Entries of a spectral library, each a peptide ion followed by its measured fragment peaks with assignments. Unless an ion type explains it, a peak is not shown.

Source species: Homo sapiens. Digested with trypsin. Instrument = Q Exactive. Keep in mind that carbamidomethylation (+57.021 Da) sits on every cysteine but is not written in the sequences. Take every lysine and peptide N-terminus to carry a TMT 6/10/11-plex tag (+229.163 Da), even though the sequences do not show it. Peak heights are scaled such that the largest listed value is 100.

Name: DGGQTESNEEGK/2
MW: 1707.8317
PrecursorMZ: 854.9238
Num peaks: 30
230.170 100 intact tag
345.196 40 b(1)
374.222 6 a(2)
376.275 15 y(1)
402.219 10 b(2)
433.296 47 y(2)
459.239 15 b(3)
544.327 4 y(3)-H2O
559.302 18 a(4)
562.339 19 y(3)
587.297 22 b(4)
660.350 11 a(5)
670.334 4 b(5)-H2O
688.345 13 b(5)
691.381 6 y(4)
789.392 10 a(6)
799.376 5 b(6)-H2O
805.420 8 y(5)
817.386 18 b(6)
876.422 5 a(7)
892.458 18 y(6)
904.419 8 b(7)
1018.460 13 b(8)
1021.496 5 y(7)
1119.511 8 a(9)
1122.545 8 y(8)
1147.506 8 b(9)
1258.542 4 b(10)-H2O
1276.547 8 b(10)
1364.636 8 y(11)
P(correct): 0.99

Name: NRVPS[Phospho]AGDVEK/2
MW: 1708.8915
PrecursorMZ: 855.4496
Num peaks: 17
230.169 100 intact tag
344.212 7 b(1)
376.274 31 y(1)
483.286 22 b(2)-NH3
500.312 39 b(2)
505.316 9 y(2)
571.386 18 a(3)
582.354 21 b(3)-NH3
599.382 8 b(3)
604.384 30 y(3)
765.457 8 b(5)-H3PO4
806.461 51 precursor-H3PO4++
847.471 4 y(6)
916.484 3 y(7)-H3PO4
1008.539 22 b(8)-H3PO4
1013.543 18 y(8)-H3PO4
1236.649 4 b(10)-H3PO4
P(correct): 0.99

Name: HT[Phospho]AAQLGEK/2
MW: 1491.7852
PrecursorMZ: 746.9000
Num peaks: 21
110.071 16 imm(H)
230.170 100 intact tag
339.233 9 a(1)
367.228 13 b(1)
376.275 25 y(1)
450.265 31 b(2)-H3PO4
487.305 2 y(2)-H2O
505.317 3 y(2)
521.300 9 b(3)-H3PO4
562.338 18 y(3)
592.339 6 b(4)-H3PO4
675.421 13 y(4)
697.909 17 precursor-H3PO4++
720.397 6 b(5)-H3PO4
786.448 6 y(5)-NH3
803.481 5 y(5)
833.479 2 b(6)-H3PO4
874.518 9 y(6)
945.555 9 y(7)
1019.546 4 b(8)-H3PO4
1028.592 6 y(8)-H3PO4
P(correct): 0.99